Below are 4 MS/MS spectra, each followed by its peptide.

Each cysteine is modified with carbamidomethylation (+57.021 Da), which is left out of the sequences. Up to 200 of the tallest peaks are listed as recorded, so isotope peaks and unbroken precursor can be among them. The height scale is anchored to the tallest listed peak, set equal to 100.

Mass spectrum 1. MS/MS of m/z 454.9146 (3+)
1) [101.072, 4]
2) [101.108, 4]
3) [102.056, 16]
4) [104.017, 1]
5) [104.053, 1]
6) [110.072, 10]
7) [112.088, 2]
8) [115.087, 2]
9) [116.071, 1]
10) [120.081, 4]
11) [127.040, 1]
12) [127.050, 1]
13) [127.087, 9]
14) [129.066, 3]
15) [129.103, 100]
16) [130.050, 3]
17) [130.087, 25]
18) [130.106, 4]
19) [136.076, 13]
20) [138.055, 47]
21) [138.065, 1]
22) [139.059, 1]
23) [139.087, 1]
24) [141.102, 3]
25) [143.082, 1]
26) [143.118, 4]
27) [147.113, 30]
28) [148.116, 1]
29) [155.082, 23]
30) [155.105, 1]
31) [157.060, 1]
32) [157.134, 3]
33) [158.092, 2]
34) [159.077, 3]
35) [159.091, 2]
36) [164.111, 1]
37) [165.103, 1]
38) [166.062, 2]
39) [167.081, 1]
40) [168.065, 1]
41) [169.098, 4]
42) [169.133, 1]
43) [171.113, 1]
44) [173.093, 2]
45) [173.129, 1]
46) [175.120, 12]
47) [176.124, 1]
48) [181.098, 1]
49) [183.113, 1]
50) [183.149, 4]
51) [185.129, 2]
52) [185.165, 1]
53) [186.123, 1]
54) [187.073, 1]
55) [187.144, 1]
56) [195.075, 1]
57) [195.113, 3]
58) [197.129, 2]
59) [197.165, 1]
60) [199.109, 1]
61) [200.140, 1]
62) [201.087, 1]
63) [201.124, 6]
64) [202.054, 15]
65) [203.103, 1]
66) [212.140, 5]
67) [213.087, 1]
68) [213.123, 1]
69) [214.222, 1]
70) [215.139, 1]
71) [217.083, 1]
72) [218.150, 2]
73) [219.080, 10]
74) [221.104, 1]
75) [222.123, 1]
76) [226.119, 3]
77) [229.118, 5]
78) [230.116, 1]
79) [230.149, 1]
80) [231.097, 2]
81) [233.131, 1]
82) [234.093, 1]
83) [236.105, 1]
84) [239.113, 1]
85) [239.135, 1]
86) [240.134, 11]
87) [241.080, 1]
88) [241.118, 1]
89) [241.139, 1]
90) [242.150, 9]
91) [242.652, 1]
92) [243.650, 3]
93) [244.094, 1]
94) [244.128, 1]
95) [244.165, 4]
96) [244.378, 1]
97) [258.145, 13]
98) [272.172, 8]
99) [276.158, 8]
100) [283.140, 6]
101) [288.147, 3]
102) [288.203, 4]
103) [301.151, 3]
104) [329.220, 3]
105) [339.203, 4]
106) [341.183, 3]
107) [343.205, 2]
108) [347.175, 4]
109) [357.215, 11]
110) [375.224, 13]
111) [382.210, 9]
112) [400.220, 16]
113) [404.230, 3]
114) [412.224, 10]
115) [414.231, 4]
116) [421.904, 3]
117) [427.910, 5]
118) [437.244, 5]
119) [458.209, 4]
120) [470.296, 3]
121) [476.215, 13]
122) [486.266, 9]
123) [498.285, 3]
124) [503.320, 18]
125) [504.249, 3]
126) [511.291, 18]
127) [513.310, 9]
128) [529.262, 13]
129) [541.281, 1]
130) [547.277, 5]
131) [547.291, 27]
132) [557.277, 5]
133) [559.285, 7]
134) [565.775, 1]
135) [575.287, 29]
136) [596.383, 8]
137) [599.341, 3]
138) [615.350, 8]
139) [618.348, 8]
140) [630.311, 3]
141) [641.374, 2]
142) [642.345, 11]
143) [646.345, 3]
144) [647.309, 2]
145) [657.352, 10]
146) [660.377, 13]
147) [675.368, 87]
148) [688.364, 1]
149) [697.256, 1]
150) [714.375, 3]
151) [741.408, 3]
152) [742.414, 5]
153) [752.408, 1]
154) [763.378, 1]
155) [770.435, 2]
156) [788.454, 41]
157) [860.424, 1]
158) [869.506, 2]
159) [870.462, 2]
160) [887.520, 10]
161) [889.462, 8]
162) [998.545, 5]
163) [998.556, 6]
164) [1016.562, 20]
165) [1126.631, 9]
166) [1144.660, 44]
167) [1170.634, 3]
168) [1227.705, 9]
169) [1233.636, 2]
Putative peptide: AM[+15.9949]KEVLGDKVEK
Probability correct: 0.99
Error: -0.4 ppm; Backbone bonds with an ion: 11 of 11; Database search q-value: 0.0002; From protein: Heat shock protein 83 (HSP83, P12861); Residues the ladder does not order: none
Annotated peaks: 147.113 y1 | 276.158 y2 | 375.224 y3 | 503.320 y4 | 618.348 y5 | 675.368 y6 | 788.454 y7 | 887.520 y8 | 1016.562 y9 | 1144.660 y10 | 646.345 y11++ | 219.080 b2 | 347.175 b3 | 476.215 b4 | 575.287 b5 | 288.147 b5++ | 688.364 b6 | 860.424 b8 | 129.103 y1-H2O | 130.087 y1-NH3 | 258.145 y2-H2O | 357.215 y3-H2O | 243.650 y4-NH3++ | 657.352 y6-H2O | 770.435 y7-H2O | 869.506 y8-H2O | 998.556 y9-H2O | 155.082 b2-CH4SO | 458.209 b4-H2O | 511.291 b5-CH4SO | 557.277 b5-H2O | 547.291 a5 | 660.377 a6 | 143.118 LG-CO internal | 171.113 LG internal | 201.124 EV-CO internal | 229.118 EV internal | 244.128 DK internal | 301.151 GDK internal | 400.220 GDKV internal | 470.296 KEVL internal | 504.249 M[+15.9949]KEV internal | 101.108 imm. K | 102.056 imm. E | 104.053 imm. M | 130.106 y1-H2O isotope | 148.116 y1 isotope

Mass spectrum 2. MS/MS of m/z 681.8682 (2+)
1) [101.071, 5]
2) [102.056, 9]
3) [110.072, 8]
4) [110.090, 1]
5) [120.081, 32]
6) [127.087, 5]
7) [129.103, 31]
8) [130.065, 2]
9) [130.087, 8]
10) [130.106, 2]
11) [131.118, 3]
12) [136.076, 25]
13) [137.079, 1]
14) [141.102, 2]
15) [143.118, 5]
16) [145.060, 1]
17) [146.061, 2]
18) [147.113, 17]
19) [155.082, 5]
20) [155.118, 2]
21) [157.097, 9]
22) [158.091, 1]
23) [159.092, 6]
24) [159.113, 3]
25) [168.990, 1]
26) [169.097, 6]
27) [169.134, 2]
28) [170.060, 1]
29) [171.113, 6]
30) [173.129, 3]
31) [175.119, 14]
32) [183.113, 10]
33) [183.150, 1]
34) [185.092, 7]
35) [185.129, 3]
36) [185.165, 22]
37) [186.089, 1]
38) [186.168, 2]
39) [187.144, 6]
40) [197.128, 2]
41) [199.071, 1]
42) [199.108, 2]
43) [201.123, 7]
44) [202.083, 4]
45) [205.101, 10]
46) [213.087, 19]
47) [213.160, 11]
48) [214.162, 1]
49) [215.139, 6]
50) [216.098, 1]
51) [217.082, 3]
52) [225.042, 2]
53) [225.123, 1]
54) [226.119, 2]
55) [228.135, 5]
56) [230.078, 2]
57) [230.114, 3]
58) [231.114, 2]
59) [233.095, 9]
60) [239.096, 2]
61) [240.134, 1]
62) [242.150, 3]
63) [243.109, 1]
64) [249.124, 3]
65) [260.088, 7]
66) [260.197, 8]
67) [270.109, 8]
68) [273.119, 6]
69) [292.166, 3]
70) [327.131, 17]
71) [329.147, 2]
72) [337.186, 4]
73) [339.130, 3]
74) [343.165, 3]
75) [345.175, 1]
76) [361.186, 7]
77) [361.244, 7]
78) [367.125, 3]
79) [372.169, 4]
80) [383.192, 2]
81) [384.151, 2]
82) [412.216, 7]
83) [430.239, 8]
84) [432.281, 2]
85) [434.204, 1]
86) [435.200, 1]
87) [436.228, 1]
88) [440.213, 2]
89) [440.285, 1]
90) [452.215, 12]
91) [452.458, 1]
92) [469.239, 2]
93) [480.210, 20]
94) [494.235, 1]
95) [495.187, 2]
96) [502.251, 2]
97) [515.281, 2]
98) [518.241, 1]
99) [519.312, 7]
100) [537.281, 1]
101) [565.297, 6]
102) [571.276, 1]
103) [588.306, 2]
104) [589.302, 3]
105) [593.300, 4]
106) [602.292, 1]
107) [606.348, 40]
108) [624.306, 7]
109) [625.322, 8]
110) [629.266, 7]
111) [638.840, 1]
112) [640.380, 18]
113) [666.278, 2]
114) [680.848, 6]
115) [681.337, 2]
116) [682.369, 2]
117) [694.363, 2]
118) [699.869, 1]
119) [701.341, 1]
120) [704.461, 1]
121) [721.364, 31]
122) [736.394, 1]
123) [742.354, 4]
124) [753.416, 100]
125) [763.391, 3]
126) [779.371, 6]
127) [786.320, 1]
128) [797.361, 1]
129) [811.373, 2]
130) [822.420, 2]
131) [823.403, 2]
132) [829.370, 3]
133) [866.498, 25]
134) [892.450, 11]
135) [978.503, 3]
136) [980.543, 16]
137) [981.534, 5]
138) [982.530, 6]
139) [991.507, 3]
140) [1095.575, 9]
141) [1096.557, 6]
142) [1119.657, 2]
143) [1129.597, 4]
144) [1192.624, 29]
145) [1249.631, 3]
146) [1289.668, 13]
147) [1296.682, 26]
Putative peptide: LGPDNLFSSATLK
Probability correct: 0.99
Error: +2.0 ppm; Backbone bonds with an ion: 12 of 12; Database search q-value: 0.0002; From protein: Prolyl endopeptidase (opb, O76728); Residues the ladder does not order: none
Annotated peaks: 147.113 y1 | 260.197 y2 | 361.244 y3 | 432.281 y4 | 519.312 y5 | 606.348 y6 | 753.416 y7 | 866.498 y8 | 980.543 y9 | 1095.575 y10 | 1192.624 y11 | 1249.631 y12 | 625.322 y12++ | 171.113 b2 | 383.192 b4 | 129.103 y1-H2O | 130.087 y1-NH3 | 736.394 y7-NH3 | 588.306 y11-NH3++ | 480.210 b5-NH3 | 593.300 b6-NH3 | 143.118 a2 | 270.109 GPD internal | 327.131 PDN internal | 384.151 GPDN internal | 440.213 PDNL internal | 120.081 imm. F | 130.106 y1-H2O isotope

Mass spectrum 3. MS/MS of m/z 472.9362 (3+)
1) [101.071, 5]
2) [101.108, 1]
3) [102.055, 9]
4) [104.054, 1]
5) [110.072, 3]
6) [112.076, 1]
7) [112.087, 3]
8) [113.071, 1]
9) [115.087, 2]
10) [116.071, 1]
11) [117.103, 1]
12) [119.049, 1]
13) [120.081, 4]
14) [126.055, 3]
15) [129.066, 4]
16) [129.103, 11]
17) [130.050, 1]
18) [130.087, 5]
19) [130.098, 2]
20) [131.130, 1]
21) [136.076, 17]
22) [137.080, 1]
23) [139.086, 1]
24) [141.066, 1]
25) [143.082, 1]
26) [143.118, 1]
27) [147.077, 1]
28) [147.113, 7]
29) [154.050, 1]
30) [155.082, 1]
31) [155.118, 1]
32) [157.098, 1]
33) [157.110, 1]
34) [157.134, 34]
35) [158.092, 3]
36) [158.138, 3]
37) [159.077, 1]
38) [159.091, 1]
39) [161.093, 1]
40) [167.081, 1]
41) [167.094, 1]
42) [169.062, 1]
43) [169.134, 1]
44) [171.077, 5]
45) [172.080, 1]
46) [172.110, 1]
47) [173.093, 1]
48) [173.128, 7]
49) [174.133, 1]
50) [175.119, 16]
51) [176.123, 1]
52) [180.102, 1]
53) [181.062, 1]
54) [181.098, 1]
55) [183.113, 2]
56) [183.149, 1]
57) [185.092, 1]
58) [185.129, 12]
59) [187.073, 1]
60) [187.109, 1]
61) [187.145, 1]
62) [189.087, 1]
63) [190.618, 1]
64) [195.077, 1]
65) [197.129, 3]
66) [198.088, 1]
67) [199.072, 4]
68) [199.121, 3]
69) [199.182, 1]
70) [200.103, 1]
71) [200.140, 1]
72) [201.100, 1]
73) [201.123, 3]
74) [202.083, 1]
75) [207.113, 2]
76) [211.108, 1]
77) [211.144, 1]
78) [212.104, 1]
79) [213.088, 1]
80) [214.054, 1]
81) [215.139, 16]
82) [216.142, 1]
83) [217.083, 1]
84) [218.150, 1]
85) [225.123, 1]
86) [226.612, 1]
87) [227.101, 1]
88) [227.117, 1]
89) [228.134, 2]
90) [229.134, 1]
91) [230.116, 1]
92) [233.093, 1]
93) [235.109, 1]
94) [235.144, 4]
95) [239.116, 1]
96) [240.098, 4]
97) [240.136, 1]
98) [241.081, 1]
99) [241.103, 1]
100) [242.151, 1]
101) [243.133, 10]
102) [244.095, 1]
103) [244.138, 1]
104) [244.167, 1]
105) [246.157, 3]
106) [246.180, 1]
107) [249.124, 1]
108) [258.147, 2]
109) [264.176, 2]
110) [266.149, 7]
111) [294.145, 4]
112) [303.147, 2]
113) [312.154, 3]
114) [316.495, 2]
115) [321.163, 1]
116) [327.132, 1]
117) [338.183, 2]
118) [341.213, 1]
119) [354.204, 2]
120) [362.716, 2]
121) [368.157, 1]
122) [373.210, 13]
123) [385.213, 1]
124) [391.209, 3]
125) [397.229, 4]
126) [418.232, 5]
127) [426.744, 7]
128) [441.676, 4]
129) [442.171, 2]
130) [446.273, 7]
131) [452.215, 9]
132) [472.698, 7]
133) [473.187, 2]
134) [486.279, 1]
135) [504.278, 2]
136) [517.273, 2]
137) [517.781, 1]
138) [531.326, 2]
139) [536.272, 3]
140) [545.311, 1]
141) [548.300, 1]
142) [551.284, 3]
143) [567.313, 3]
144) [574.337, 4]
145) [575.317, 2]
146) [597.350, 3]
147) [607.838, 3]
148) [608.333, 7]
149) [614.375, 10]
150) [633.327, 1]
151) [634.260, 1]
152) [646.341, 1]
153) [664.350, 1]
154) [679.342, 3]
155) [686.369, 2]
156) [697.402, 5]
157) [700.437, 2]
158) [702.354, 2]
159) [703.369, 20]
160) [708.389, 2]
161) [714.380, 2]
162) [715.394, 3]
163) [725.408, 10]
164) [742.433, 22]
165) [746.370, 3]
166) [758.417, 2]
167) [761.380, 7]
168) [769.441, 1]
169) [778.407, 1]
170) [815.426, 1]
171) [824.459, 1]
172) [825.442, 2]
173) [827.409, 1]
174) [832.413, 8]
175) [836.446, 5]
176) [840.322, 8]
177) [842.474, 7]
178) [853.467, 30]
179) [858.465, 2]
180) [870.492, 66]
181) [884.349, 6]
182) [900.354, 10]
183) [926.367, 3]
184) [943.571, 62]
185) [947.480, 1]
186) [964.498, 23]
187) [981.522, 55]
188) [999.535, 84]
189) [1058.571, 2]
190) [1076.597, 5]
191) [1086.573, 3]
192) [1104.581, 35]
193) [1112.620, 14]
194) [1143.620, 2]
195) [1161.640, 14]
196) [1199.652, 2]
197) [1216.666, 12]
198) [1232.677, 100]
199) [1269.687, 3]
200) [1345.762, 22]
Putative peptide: ALAYRPVDRVEK
Probability correct: 0.99
Error: -1.2 ppm; Backbone bonds with an ion: 6 of 11; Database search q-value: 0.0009; Residues the ladder does not order: Y4-R5, P6-D8, R9-E11
Annotated peaks: 147.113 y1 | 531.326 y4 | 842.474 y7 | 1161.640 y9 | 1232.677 y10 | 1345.762 y11 | 185.129 b2 | 129.103 y1-H2O | 130.087 y1-NH3 | 258.147 y2-H2O | 824.459 y7-H2O | 825.442 y7-NH3 | 1143.620 y9-H2O | 607.838 y10-H2O++ | 608.333 y10-NH3++ | 157.134 a2 | 312.154 PVD internal | 391.209 AYR internal | 101.108 imm. K | 102.055 imm. E | 112.087 imm. R-NH3 | 136.076 imm. Y | 137.080 imm. Y isotope | 158.138 a2 isotope

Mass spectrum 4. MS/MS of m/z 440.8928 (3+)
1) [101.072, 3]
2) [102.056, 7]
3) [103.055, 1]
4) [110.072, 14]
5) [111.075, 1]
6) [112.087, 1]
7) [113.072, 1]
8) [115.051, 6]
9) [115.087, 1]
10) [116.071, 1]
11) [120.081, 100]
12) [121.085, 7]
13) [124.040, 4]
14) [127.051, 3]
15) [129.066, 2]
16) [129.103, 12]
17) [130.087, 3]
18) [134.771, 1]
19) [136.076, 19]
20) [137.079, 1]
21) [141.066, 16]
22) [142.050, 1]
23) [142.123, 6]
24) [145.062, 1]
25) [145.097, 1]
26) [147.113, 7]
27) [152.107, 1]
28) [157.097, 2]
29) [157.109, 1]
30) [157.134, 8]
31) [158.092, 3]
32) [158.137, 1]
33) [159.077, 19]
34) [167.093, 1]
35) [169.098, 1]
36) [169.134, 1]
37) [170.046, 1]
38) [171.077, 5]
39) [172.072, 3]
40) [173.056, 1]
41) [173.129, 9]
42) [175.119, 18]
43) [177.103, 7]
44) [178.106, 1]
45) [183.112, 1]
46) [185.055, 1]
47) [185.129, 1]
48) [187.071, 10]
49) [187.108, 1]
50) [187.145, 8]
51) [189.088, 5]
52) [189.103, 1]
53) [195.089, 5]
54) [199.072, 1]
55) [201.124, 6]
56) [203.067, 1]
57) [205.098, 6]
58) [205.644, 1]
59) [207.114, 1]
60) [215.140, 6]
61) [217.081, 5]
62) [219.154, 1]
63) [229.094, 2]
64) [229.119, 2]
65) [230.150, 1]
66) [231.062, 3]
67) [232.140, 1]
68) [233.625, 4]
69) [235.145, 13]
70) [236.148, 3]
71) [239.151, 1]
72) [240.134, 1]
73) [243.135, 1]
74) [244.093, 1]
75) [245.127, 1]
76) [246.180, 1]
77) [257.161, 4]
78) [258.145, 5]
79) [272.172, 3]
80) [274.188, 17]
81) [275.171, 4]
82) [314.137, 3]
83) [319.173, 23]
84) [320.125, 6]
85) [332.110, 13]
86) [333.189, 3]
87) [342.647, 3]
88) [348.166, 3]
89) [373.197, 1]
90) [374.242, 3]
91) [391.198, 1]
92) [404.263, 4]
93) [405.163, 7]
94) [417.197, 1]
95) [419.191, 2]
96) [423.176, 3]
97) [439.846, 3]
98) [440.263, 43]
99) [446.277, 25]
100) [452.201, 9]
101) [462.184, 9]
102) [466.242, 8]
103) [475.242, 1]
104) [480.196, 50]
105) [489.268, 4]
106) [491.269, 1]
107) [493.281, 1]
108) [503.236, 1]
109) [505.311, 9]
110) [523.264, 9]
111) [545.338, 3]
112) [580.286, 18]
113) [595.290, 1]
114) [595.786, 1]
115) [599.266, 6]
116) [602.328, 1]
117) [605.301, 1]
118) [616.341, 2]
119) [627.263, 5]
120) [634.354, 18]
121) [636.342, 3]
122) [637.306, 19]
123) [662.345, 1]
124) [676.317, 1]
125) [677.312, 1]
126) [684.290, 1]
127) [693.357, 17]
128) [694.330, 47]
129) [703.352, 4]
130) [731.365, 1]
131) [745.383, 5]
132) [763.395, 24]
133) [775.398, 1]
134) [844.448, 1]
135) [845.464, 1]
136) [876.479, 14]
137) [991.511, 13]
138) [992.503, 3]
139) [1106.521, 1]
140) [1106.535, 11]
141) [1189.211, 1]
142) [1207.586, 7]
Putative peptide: ITDDLEETTKR
Probability correct: 0.99
Error: -0.2 ppm; Backbone bonds with an ion: 9 of 10; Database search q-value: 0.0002; From protein: Ribonuclease L inhibitor, putative (Tb10.70.6290, Q38C78); Residues the ladder does not order: T9-K10
Annotated peaks: 175.119 y1 | 404.263 y3 | 505.311 y4 | 634.354 y5 | 763.395 y6 | 876.479 y7 | 991.511 y8 | 1106.535 y9 | 1207.586 y10 | 215.140 b2 | 157.109 y1-H2O | 158.092 y1-NH3 | 616.341 y5-H2O | 745.383 y6-H2O | 373.197 y6-H2O++ | 595.290 y10-H2O++ | 595.786 y10-NH3++ | 187.145 a2 | 102.056 imm. E | 112.087 imm. R-NH3

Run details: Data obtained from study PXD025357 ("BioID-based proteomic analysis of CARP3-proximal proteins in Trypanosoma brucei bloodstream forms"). Source species: Trypanosoma brucei. BioID streptavidin enrichment; short SDS-PAGE single band, reduction, alkylation, in-gel trypsin digest; nanoLC C18 108 min gradient on Q Exactive, positive mode, top-12 data-dependent HCD. Proteins were cut into peptides with trypsin. Spectrometer: Q Exactive. Peaks come from MaxQuant's processed lists, in which most multiply charged fragments are given as 1+.